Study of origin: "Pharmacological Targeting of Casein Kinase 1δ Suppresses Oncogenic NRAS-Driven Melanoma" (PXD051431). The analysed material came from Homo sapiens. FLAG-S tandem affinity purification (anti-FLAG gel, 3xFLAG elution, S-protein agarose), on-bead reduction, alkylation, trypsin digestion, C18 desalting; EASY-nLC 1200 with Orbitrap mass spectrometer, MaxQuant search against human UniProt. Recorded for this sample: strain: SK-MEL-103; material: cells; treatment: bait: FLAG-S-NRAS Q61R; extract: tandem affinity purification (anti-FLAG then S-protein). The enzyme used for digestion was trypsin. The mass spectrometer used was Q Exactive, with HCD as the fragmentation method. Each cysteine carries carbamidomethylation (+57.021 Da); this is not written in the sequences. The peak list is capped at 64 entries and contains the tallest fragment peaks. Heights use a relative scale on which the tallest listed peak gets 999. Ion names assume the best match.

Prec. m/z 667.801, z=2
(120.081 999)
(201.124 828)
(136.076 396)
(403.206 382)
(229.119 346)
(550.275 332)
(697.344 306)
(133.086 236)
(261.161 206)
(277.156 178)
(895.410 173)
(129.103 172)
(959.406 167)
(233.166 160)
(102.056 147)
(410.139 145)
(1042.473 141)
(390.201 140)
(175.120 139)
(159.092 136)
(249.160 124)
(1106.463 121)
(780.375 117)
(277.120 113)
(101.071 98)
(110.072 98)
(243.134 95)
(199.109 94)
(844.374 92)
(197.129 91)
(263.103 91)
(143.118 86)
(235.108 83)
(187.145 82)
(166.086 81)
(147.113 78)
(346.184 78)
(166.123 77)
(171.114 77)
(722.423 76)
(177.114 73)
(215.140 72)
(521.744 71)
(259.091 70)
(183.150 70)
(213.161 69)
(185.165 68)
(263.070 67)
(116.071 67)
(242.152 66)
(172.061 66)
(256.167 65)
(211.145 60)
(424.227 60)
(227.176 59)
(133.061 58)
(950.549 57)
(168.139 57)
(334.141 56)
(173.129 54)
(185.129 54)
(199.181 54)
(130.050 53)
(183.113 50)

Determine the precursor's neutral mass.
In daltons, 1333.587, from (m/z − 1.00728) × 2.

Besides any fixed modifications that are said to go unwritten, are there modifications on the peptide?
Yes, the peptide has oxidation on M5.

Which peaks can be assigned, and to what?
120.081 is immonium F, 175.120 is y1, 201.124 is a2, 229.119 is b2, 233.166 is internal IF-CO, 235.108 is internal FD-CO, 261.161 is internal IF, 263.070 is internal DM(ox), 263.103 is internal FD, 346.184 is y4, 403.206 is y5, 410.139 is internal FDM(ox), 550.275 is y6, 697.344 is y7, 780.375 is y8-CH4SO, 844.374 is y8, 895.410 is y9-CH4SO, 959.406 is y9, 1042.473 is y10-CH4SO

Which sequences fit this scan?
DIFDM(ox)FFGGGGR, probability 99%

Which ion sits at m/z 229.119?
For m/z 229.119, the assignment is b2: the first 2 residues (DI), charge 1+.